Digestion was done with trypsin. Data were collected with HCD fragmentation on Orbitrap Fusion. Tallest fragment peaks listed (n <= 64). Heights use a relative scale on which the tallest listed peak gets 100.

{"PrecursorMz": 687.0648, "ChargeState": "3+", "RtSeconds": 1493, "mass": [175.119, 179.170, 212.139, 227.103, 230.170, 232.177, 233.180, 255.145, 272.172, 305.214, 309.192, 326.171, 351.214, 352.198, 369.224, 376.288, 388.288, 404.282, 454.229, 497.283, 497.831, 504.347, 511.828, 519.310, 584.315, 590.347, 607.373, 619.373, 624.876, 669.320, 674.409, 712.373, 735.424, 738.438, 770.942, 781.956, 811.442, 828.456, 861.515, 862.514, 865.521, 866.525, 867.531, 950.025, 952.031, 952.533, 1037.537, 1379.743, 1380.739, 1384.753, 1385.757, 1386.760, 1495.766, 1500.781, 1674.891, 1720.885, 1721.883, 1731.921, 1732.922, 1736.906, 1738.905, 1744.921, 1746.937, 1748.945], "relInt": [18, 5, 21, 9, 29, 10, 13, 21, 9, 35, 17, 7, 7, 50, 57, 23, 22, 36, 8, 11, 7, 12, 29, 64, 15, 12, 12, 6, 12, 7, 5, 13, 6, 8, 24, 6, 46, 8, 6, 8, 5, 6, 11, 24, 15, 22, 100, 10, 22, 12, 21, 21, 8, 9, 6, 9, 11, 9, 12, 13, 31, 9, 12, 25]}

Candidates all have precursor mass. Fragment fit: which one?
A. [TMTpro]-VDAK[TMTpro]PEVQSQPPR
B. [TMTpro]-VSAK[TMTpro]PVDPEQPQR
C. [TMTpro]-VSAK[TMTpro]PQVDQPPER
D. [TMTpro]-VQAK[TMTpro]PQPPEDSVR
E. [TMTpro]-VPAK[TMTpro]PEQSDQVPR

The peptide is [TMTpro]-VDAK[TMTpro]PEVQSQPPR (A).

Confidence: 0.99
Interpreted peaks: {"175.119": "y1", "227.103": "internal PE", "255.145": "y2-17", "272.172": "y2", "305.214": "tag ion", "326.171": "internal PEV", "351.214": "y3-18", "352.198": "y3-17", "369.224": "y3", "376.288": "a1", "404.282": "b1", "454.229": "internal PEVQ", "497.283": "y4", "504.347": "internal AK[TMTpro]", "511.828": "b4^2+", "519.310": "b2", "584.315": "y5", "590.347": "b3", "619.373": "internal DAK[TMTpro]", "624.876": "b6^2+", "669.320": "internal PEVQSQ", "674.409": "b7^2+", "712.373": "y6", "735.424": "y10^2+", "738.438": "b8^2+", "770.942": "y11^2+", "781.956": "b9^2+", "811.442": "y7", "828.456": "y12^2+", "1037.537": "y9"}